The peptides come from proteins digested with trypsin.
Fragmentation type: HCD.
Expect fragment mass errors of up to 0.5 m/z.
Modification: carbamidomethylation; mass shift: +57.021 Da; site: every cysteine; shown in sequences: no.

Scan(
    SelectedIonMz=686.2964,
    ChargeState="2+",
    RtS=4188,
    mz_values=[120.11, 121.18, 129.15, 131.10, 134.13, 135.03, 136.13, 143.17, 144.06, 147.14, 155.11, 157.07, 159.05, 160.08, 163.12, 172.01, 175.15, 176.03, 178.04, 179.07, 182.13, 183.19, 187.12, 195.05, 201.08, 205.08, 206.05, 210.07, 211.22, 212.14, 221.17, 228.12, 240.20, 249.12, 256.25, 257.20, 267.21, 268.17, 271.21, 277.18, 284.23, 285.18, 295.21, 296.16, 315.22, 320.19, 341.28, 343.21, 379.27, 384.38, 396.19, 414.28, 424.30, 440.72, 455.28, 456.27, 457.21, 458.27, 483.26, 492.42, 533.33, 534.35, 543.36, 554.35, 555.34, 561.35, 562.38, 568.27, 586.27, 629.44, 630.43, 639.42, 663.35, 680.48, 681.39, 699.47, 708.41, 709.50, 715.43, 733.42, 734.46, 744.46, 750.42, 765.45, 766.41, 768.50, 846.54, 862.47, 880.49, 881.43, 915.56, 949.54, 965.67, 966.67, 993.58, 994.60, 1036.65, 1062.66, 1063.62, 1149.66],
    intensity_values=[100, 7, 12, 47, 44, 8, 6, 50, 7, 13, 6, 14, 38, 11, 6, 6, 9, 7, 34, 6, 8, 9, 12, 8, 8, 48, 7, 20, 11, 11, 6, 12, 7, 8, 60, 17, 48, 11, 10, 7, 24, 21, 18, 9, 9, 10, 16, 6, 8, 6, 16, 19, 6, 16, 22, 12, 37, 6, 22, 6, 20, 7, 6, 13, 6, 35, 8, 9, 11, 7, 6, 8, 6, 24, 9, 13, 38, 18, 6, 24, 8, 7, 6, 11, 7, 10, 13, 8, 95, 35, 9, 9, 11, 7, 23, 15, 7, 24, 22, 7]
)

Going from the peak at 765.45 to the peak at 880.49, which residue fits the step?
That is a gap of 115.04, so it matches aspartate (D) (residue mass 115.03).

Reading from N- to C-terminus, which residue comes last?
The residue is aspartate (D).

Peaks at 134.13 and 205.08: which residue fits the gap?
Measured gap 70.95 versus residue mass 71.04: a match to alanine (A).

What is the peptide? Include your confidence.
FFEHFGDLSSAD [secure]

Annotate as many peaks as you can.
b7 = 880.49, a2 = 267.21, y2 = 205.08, y1 = 134.13, b5 = 708.41, b4 = 561.35, b7 isotope = 881.43, a5 = 680.48, b8 = 993.58, a4 = 533.33, b5 isotope = 709.50, b2 = 295.21, a3 = 396.19, b8 isotope = 994.60, y2-H2O = 187.12, b6 = 765.45, b7-H2O = 862.47, b4 isotope = 562.38, y4 = 379.27, b2-H2O = 277.18, b10-H2O = 1149.66, b6 isotope = 766.41, b4-H2O = 543.36, y5 = 492.42, b3 = 424.30

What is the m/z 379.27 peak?
The ion y4 accounts for m/z 379.27: the last 4 residues (SSAD), charge 1+.

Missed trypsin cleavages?
None present.